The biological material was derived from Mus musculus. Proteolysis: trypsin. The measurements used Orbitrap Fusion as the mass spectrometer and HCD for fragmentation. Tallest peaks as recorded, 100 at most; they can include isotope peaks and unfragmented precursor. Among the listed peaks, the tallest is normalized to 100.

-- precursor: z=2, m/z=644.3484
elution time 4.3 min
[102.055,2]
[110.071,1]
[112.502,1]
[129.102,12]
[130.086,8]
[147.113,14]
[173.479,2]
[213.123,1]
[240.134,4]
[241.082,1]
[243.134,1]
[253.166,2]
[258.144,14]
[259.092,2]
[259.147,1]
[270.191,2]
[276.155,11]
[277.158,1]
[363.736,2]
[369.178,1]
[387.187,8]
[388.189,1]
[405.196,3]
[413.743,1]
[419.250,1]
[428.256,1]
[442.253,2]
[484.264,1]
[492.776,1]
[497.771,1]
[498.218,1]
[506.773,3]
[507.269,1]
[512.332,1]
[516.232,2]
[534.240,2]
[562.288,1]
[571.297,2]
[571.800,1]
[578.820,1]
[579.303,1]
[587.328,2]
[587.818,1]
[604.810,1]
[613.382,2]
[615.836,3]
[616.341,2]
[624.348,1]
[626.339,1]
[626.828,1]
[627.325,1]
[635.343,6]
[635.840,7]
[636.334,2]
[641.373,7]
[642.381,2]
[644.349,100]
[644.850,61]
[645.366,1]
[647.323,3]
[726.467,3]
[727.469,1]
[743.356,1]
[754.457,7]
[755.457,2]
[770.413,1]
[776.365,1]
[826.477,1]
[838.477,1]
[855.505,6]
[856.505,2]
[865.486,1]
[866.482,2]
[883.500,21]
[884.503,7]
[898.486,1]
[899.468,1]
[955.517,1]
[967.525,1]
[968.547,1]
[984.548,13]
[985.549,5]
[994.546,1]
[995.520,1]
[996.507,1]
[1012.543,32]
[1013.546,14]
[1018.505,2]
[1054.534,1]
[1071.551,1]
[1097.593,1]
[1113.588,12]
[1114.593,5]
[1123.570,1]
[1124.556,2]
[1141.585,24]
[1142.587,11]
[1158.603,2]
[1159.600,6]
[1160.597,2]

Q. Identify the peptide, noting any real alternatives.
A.
* LRK[GG]ELEEEK (99%)

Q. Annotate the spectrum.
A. parent^2 (644.349); parent^2 isotope (644.850); b(7) (1012.543); b(8) (1141.585); b(6) (883.500); b(7) isotope (1013.546); y(1) (147.113); y(2)-H2O (258.144); a(7) (984.548); y(1)-H2O (129.102); a(8) (1113.588); y(2) (276.155); b(8) isotope (1142.587); y(1)-NH3 (130.086); y(3)-H2O (387.187); b(6) isotope (884.503); b(5) (754.457); b(4) (641.373); parent-NH3^2 (635.840); parent-H2O^2 (635.343); a(6) (855.505); a(8) isotope (1114.593); a(7) isotope (985.549); y(3) (405.196); y(5) (647.323); b(7)^2 (506.773); b(2)-NH3 (253.166); y(7) (1018.505); y(4) (534.240); imm E (102.055); a(4) (613.382); b(6)^2 (442.253); EE internal (259.092); a(6) isotope (856.505); b(5) isotope (755.457); b(2) (270.191); y(4)-H2O (516.232); b(8)^2 (571.297); b(4) isotope (642.381); b(8)-NH3 (1124.556); b(7)-NH3 (995.520); EE-H2O internal (241.082); b(7)-H2O^2 (497.771); b(8)-H2O (1123.570); y(6) (776.365); y(2)-H2O isotope (259.147); b(6)-H2O (865.486); b(3) (512.332); b(8)^2 isotope (571.800); y(2) isotope (277.158); b(8)-H2O^2 (562.288); y(3)-H2O isotope (388.189); b(4)-NH3 (624.348); EL internal (243.134)

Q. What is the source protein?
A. CD2-associated protein (Cd2ap, Q9JLQ0), residues 609 to 617.

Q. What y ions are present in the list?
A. y1, y2, y3, y4, y5, y6 and y7.